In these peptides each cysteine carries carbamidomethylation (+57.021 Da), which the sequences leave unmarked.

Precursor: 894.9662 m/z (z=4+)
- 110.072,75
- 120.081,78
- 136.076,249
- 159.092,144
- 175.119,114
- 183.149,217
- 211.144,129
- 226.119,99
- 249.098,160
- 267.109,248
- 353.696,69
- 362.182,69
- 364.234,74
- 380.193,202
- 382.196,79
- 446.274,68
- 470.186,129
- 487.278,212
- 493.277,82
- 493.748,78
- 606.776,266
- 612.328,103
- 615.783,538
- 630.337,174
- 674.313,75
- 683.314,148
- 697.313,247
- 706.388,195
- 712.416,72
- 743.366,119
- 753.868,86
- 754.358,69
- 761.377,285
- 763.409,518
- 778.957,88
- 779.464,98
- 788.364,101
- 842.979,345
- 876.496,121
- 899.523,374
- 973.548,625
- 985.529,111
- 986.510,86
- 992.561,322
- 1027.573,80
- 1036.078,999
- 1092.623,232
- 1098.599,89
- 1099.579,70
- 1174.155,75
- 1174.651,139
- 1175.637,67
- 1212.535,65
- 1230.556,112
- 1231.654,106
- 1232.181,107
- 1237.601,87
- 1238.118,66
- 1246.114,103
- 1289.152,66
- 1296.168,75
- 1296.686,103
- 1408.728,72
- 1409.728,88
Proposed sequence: EHIIHMPQEDYISWLQSRINIPIGPYSALR
Confidence: firm
Molecular formula: C163H250N44O45S
Mass error: +0.3 ppm
Observed mass: 3575.836 Da
Peak labels: {"110.07": "imm. H", "136.08": "imm. Y", "159.09": "imm. W", "175.12": "y1", "183.15": "int. IP-CO", "211.14": "int. IP", "226.12": "int. PQ", "249.10": "b2-H2O", "267.11": "b2", "353.70": "y6++", "362.18": "b3-H2O", "364.23": "int. HII", "380.19": "b3", "446.27": "y4", "470.19": "int. PQED", "487.28": "y9++", "493.28": "b4", "493.75": "b8++", "606.78": "b10-H2O++", "612.33": "b5-H2O", "615.78": "b10++", "630.34": "b5", "697.31": "b11++", "706.39": "y6", "743.37": "b6-H2O", "761.38": "b6", "763.41": "y7", "778.96": "y14++", "779.46": "y14++ isotope", "788.36": "b13-H2O++", "842.98": "y15++", "876.50": "y8", "899.52": "y16++", "973.55": "y9", "992.56": "y17++", "1027.57": "y18-NH3++", "1036.08": "y18++", "1092.62": "y19++", "1174.16": "y20++", "1174.65": "y20++ isotope", "1230.56": "b10", "1231.65": "y21++", "1237.60": "b20-NH3++", "1246.11": "b20++", "1408.73": "y24++"}

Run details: The sample: run type: standard. The peptide ions were fragmented by HCD. These are synthetic peptides, not a digest.